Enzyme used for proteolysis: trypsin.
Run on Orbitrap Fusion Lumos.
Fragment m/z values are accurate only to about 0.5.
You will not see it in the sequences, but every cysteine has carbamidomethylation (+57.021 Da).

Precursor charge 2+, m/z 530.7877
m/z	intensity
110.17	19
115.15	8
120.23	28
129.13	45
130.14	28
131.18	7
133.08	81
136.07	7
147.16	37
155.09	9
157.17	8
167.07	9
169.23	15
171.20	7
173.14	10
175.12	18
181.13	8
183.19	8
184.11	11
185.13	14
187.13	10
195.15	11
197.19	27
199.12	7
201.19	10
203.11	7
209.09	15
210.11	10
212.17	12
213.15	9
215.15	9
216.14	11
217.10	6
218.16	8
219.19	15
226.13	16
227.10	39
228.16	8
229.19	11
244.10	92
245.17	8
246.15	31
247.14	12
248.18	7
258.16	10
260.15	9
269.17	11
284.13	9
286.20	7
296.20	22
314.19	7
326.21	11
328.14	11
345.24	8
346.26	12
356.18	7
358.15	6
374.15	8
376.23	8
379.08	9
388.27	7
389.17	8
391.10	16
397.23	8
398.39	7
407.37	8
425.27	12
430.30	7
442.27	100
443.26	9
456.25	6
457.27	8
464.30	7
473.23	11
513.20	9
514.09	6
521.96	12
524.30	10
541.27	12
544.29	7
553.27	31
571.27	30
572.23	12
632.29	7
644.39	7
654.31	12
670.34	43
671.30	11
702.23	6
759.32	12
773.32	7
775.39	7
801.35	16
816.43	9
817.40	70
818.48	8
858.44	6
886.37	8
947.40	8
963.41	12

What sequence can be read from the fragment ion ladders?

Precursor neutral mass is 1059.561 Da (m/z 530.7877, charge state 2+).

Stepping through the y ions from the C-terminus, beginning from water plus a proton (19.018):
y1 147.16: +128.14 = K/Q
y2 246.15: +98.99 = V
y3 345.24: +99.09 = V
y4 442.27: +97.03 = P
y5 571.27: +129.00 = E
y6 670.34: +99.07 = V
y7 817.40: +147.06 = F
How far from the last y ion to MH+? 243.17 = a gap, perhaps D + K/Q, or E + N, or G + W, or R + S

The b ladder begins at 1.007 (a proton) and is read from the N-terminus:
b2 244.10: +243.09 = a gap, perhaps D + K/Q, or E + N, or G + W, or R + S
b3 391.10: +147.00 = F

From these steps alone: <gap 243.09>FVEPVV(K/Q).

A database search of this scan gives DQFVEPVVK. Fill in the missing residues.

243.09 = DQ (calculated 243.086)
The whole peptide comes to 1059.560 Da, against 1059.561 measured.

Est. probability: 99%
Peak labels:
mz,ion
129.13,y1-H2O
147.16,y1
216.14,a2
226.13,b2-H2O
227.10,b2-NH3
244.10,b2
246.15,y2
286.20,y5²⁺
328.14,y3-NH3
345.24,y3
374.15,b3-NH3
391.10,b3
425.27,y4-NH3
442.27,y4
443.26,y4+i
473.23,y8²⁺ or b4-NH3
521.96,precursor-H2O²⁺
571.27,y5
572.23,y5+i
670.34,y6
671.30,y6+i
817.40,y7
818.48,y7+i